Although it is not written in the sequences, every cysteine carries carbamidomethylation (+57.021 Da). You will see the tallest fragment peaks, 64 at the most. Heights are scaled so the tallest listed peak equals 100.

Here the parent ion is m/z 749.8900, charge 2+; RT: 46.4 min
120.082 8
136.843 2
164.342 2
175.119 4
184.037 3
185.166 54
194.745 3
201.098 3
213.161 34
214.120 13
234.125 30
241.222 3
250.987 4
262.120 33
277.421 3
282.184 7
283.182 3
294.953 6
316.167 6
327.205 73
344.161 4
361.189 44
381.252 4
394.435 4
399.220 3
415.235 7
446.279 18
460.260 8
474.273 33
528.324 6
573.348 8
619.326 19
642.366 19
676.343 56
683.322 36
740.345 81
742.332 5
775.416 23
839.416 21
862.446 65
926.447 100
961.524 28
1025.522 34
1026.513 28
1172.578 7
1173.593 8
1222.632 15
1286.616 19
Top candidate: IVNFVSVGPTYM(+15.99)R - 0.99
Calculated monoisotopic mass: 1497.7650 Da; Precursor mass error: +0.3 ppm; Backbone bonds with an ion: 8 of 12; Protein match: Interleukin-4 receptor subunit alpha (IL4R, P24394); Position in protein: 811-823; Taxon: Homo sapiens; Residues the ladder does not order: I1-V2, P9-M12
Annotated peaks: F immonium (120.082), y1 (175.119), a2 (185.166), b2 (213.161), int VN (214.120), int NF-CO (234.125), int NF (262.120), b3 (327.205), int VNF (361.189), a4 (446.279), int VNFV (460.260), b4 (474.273), b5 (573.348), y5-CH4SO (619.326), b6-H2O (642.366), y6-CH4SO (676.343), y5 (683.322), y6 (740.345), y7-CH4SO (775.416), y7 (839.416), y8-CH4SO (862.446), y8 (926.447), y9 (1025.522), y10 (1172.578), y11-CH4SO (1222.632), y11 (1286.616)

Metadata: The sample comes from Homo sapiens. The digestion used trypsin. MS/MS fragmentation: HCD.